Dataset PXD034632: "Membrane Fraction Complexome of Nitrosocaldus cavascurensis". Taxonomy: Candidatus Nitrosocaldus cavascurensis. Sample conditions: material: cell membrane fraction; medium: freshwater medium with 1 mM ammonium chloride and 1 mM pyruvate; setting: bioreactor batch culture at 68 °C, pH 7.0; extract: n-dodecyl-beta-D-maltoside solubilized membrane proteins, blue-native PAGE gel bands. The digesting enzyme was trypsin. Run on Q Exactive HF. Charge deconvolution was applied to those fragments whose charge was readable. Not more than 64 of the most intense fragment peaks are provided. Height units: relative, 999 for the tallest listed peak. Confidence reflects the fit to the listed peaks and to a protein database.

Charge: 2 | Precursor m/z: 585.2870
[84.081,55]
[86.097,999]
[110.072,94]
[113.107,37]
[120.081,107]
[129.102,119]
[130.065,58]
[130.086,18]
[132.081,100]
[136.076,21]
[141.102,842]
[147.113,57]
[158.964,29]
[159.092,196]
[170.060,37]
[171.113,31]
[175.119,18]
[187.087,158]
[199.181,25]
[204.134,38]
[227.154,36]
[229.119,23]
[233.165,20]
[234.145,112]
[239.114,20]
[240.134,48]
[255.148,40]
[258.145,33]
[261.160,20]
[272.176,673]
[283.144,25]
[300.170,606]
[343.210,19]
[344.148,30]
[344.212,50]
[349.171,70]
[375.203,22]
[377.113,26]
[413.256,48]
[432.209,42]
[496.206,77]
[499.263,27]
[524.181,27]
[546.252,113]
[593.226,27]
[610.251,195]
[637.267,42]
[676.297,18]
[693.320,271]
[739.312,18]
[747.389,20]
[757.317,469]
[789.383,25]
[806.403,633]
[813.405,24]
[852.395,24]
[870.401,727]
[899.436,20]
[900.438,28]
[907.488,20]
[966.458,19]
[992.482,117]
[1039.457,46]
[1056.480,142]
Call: IWLFNM[+15.9949]DSK (0.99)
Calculated mass: 1168.5587 Da; Error: +0.7 ppm; Matched intensity: 75%; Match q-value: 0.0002; Species: Candidatus Nitrosocaldus; Precursor neutral mass: 1168.559 Da
Peak annotations: 84.081 imm K-NH3, 86.097 imm L/I, 120.081 imm F, 129.102 y1-H2O, 130.086 y1-NH3, 147.113 y1, 159.092 imm W, 233.165 int LF-CO, 234.145 y2, 261.160 int LF, 272.176 a2, 300.170 b2, 349.171 y3, 375.203 int LFN, 377.113 int NM[+15.9949]D, 413.256 b3, 432.209 y4-CH4SO, 496.206 y4, 524.181 int FNM[+15.9949]D, 546.252 y5-CH4SO, 593.226 y5-NH3, 610.251 y5, 693.320 y6-CH4SO, 739.312 y6-H2O, 757.317 y6, 806.403 y7-CH4SO, 852.395 y7-H2O, 870.401 y7, 992.482 y8-CH4SO, 1039.457 y8-NH3, 1056.480 y8